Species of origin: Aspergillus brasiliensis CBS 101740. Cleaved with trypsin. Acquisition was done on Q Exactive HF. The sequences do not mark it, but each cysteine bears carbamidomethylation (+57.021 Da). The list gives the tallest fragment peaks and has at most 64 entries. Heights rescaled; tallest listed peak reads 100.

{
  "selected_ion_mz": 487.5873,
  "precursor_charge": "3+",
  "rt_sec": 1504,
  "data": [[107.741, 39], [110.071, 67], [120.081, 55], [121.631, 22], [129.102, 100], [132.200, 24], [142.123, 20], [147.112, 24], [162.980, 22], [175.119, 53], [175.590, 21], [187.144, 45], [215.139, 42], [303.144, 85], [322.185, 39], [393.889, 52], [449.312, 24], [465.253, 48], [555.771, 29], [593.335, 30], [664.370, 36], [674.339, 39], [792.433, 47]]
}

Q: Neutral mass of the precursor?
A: 1459.740 Da. Working: subtract the proton mass 1.00728 from the m/z, then multiply by 3.

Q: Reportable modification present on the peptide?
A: Negative.

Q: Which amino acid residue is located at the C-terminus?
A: Arginine, i.e. R.

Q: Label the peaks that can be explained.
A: 110.07 is imm(H), 120.08 is imm(F), 175.12 is y1, 187.14 is a2, 215.14 is b2, 322.19 is y2, 465.25 is y8^2, 593.34 is y5, 664.37 is y6, 674.34 is y12^2, 792.43 is y7

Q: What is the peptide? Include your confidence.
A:
1) ITTSEHQAGTLFR (0.99)

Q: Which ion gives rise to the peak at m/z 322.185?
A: What appears at m/z 322.185 is y2, namely the last 2 residues (FR), charge 1+.

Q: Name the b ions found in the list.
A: b2.

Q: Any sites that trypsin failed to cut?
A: Missed cleavages: none.

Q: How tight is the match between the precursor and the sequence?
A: -1.3 ppm, based on a calculated m/z of 487.5879.